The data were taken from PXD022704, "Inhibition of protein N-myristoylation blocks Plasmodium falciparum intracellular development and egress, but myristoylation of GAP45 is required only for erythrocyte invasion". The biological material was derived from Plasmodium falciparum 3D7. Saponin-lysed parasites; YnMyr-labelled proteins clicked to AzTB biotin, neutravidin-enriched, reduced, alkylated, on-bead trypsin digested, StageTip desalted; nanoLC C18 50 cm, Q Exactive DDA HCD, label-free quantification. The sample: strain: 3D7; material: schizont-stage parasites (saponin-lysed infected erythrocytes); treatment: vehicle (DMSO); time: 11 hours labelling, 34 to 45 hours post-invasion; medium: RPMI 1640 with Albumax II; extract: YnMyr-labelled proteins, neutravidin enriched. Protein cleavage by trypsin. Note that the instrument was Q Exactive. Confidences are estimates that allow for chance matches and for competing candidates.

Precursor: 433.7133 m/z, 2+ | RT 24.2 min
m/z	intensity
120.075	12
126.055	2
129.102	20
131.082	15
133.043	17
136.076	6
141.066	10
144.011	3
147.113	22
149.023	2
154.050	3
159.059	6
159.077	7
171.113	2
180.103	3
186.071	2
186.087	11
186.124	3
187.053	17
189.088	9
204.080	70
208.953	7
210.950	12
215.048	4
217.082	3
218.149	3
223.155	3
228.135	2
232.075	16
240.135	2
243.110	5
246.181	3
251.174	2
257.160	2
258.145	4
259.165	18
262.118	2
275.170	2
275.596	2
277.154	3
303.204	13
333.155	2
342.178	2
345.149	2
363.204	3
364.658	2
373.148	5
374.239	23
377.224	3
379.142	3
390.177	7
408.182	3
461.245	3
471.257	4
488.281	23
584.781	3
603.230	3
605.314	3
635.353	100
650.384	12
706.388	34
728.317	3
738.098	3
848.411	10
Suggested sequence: C(cam)AFNAGVK (very high)
Theoretical neutral mass: 865.4116 Da | Matched intensity: 63% | Protein match: Translocation protein SEC62 (PF3D7_1438100, Q8IL86) | Precursor neutral mass: 865.412 Da | Order taken from the database: none
Assignments:
| m/z | ion |
|---|---|
| 129.102 | y1-H2O |
| 133.043 | a1 |
| 147.113 | y1 |
| 186.087 | int NA |
| 204.080 | a2 |
| 228.135 | int AGV |
| 232.075 | b2 |
| 243.110 | int NAG |
| 246.181 | y2 |
| 262.118 | int FN |
| 303.204 | y3 |
| 333.155 | int AFN |
| 342.178 | int NAGV |
| 374.239 | y4 |
| 379.142 | b3 |
| 390.177 | int FNAG |
| 471.257 | y5-NH3 |
| 488.281 | y5 |
| 603.230 | b6-H2O |
| 635.353 | y6 |
| 706.388 | y7 |